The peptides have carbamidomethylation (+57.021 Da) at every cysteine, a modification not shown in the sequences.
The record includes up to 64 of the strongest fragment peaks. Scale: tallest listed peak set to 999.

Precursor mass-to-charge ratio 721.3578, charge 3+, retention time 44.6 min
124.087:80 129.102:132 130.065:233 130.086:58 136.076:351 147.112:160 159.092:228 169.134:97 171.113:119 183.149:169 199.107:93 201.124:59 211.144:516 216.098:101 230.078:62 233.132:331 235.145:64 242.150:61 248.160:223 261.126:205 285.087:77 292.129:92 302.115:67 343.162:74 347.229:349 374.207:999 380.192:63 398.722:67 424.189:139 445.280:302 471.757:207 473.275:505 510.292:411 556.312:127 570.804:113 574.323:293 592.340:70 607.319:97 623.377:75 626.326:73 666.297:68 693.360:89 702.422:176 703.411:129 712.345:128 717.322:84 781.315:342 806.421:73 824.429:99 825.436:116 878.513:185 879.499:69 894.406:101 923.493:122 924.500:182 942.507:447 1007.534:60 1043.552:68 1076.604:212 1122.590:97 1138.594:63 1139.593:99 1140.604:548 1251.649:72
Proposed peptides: {"M(+15.99)LYQNDLQPTPM(+15.99)LHLTSK": "98%"}
Mods: oxidation on M1 and oxidation on M12 | Formula: C94H152N24O30S2 | Mass error: -1.5 ppm | Backbone bonds with an ion: 9 of 17 | Organism: Mus musculus | Neutral mass: 2161.052 Da | Residues whose order the peaks leave open: M1-L2, Q4-N5, P11-S17
Fragment assignments: 129.102 y1-H2O, 130.086 y1-NH3, 136.076 Y immonium, 147.112 y1, 159.092 y3-H2O++, 233.132 a2, 261.126 b2, 343.162 internal NDL, 424.189 b3, 471.757 y8++, 570.804 y10++, 626.326 y11-NH3++, 666.297 b5, 717.322 b6-CH4SO, 781.315 b6, 878.513 y8-CH4SO, 894.406 b7, 924.500 y8-H2O, 942.507 y8, 1043.552 y9, 1076.604 y10-CH4SO, 1122.590 y10-H2O, 1140.604 y10, 1251.649 y11-NH3

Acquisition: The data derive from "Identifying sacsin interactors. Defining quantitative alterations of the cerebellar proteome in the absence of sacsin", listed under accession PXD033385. Species in the dataset: Homo sapiens and Mus musculus. Sample conditions: strain: C57BL/6; material: cerebellum; genotype: Sacs knockout; extract: whole tissue lysate (8 M urea); method: Orbitrap Exploris 480. Digest: trypsin. Fragmentation by HCD.